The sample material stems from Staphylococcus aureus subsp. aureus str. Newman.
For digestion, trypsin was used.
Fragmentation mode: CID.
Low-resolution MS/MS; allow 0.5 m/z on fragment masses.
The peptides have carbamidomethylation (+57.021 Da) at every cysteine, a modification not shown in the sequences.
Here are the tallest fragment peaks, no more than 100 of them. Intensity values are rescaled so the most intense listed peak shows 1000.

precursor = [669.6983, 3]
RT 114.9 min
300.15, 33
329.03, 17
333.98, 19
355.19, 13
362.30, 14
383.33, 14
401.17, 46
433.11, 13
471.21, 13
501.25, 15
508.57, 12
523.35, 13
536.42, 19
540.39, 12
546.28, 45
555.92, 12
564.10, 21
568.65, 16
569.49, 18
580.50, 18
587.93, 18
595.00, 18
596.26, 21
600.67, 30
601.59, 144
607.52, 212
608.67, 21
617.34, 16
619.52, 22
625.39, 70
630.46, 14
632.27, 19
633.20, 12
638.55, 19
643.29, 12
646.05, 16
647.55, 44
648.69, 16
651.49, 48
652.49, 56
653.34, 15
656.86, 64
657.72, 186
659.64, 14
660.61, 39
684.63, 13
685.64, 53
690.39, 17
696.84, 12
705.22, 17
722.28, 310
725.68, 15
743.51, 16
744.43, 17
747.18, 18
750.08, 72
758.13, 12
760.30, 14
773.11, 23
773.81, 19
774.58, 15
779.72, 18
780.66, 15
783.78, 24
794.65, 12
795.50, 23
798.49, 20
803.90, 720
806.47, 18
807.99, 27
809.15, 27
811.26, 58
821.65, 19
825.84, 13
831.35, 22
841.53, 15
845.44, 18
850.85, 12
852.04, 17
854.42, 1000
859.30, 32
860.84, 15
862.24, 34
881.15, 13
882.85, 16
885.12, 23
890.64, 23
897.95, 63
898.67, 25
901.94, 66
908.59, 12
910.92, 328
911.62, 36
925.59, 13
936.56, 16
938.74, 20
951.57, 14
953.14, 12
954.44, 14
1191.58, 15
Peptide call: VIIDR[+10.0083]VTEYLESHISGR[+10.0083]
Match probability: 0.80
Runners-up: something else - 0.20
Neutral mass: 2006.073 Da
Fragment ions: b5 at 607.52; b5 isotope at 608.67; y11²⁺ at 651.49; y7 at 795.50; y15²⁺ at 897.95